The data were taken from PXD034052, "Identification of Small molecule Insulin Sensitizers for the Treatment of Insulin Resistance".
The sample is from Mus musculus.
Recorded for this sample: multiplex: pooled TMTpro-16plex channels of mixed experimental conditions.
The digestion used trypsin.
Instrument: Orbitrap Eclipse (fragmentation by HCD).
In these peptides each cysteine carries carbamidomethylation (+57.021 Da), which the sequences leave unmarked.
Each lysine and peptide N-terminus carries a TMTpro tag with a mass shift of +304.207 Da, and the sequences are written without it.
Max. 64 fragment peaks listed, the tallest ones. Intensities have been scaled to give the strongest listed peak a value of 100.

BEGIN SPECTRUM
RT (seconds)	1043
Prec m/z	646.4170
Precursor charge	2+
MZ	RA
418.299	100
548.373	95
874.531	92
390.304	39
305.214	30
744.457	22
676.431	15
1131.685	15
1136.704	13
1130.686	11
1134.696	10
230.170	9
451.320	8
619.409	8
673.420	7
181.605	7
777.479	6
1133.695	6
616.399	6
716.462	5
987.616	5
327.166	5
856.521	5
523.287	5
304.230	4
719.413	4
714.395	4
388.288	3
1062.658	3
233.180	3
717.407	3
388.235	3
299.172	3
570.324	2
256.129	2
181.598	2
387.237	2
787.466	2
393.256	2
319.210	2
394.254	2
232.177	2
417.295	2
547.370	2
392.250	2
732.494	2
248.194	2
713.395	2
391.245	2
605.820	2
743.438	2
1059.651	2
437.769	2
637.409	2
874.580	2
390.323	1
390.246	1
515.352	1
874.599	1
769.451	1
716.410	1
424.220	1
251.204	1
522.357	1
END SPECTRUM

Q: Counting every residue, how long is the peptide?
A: It contains 7 residues.

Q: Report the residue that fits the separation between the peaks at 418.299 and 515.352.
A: The residue mass of proline (P) is 97.053, which matches the gap of 97.053.

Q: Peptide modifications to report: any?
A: No modifications to list.

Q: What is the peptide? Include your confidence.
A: LPTGAPK
Estimated confidence: very strong

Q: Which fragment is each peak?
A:
- 256.13: internal PTG
- 305.21: tag ion
- 327.17: internal PTGA
- 390.30: a1
- 418.30: b1
- 424.22: internal PTGAP
- 437.77: y6^2
- 451.32: y1
- 515.35: b2
- 548.37: y2
- 616.40: b3
- 619.41: y3
- 637.41: parent-H2O^2
- 673.42: b4
- 676.43: y4
- 716.46: a5
- 744.46: b5
- 777.48: y5
- 856.52: y6-H2O
- 874.53: y6

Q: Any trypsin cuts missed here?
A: No site was missed.